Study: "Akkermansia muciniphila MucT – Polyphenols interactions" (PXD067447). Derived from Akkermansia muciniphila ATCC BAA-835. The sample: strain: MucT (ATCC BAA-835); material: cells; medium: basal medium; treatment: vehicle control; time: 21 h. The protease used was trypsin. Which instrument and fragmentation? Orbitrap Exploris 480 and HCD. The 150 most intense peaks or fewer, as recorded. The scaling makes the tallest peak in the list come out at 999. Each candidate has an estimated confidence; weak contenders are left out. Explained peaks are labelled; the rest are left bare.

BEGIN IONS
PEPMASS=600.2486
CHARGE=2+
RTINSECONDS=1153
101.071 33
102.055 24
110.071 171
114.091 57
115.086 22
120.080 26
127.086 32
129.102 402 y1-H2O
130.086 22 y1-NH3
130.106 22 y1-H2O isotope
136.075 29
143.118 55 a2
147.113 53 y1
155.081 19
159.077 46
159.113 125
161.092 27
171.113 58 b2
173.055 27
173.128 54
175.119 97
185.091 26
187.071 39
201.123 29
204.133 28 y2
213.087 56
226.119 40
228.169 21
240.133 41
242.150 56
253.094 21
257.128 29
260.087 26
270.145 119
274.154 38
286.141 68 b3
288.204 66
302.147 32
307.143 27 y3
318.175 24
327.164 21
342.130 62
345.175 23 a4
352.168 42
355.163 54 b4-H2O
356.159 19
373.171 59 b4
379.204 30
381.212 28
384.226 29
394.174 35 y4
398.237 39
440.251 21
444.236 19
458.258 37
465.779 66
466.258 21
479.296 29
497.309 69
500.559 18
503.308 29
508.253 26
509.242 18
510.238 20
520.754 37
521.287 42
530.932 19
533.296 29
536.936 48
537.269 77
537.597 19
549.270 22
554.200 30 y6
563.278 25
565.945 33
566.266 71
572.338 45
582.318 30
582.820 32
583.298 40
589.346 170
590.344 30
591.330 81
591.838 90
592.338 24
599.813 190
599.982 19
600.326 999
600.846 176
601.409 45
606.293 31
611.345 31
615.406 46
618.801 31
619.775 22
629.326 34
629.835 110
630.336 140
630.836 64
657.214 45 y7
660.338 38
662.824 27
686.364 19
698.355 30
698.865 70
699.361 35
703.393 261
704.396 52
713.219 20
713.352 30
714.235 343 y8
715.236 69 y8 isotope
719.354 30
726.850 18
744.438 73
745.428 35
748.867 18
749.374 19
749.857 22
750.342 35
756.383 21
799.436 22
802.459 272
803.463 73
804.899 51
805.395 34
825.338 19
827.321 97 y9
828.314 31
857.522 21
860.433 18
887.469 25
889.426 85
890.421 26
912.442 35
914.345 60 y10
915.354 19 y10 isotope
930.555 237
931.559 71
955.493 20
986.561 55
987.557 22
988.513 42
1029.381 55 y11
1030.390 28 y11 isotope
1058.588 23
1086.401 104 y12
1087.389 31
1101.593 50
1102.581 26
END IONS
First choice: LGDSLGCGCSCGK (very high, 99%)
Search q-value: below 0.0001 | Protein: Glyceraldehyde-3-phosphate dehydrogenase (Amuc_1417, B2UKW7) | Species: Akkermansia muciniphila | Order not shown by the fragments: G8-C9